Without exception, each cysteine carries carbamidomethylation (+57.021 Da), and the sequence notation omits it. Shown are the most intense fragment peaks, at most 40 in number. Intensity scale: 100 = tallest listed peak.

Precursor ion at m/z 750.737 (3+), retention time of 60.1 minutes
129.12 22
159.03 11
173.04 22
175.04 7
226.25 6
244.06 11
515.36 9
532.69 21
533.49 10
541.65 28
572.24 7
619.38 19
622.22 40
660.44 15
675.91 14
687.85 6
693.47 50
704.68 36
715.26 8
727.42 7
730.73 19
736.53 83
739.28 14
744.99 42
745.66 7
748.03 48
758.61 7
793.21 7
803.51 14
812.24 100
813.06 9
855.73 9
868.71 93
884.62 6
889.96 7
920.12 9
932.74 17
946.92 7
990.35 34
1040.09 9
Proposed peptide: [Carbamyl]-EVDKLQSGLGVPGGSRNPLGAR [moderate, 65%]; alternatively none of these [very low, 35%]
Observed mass: 2249.189 Da
Fragment annotation: b1 (173.04) | y1 (175.04) | a2 (244.06) | b4 (515.36) | y11-H2O(2+) or y11-NH3(2+) (532.69) | y11(2+) or y17(3+) (541.65) | y13(2+) (619.38) | y19(3+) (622.22) | y20(3+) (660.44) | y14(2+) (675.91) | y21(3+) (693.47) | y15(2+) (704.68) | b6-NH3 or y16-H2O(2+) (739.28) | prec-H2O(3+) (744.99) | y16(2+) (748.03) | y17(2+) or b16(2+) (812.24) | y18(2+) (868.71) | y19(2+) (932.74) | y20(2+) (990.35)

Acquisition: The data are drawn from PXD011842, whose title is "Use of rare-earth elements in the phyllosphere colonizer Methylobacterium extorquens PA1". Source organism: Methylorubrum extorquens PA1. Recorded for this sample: strain: PA1; material: bacterial cells. Proteins were cut into peptides with trypsin. Fragmentation: HCD; instrument: Orbitrap Fusion. Fragment m/z values are accurate only to about 0.5.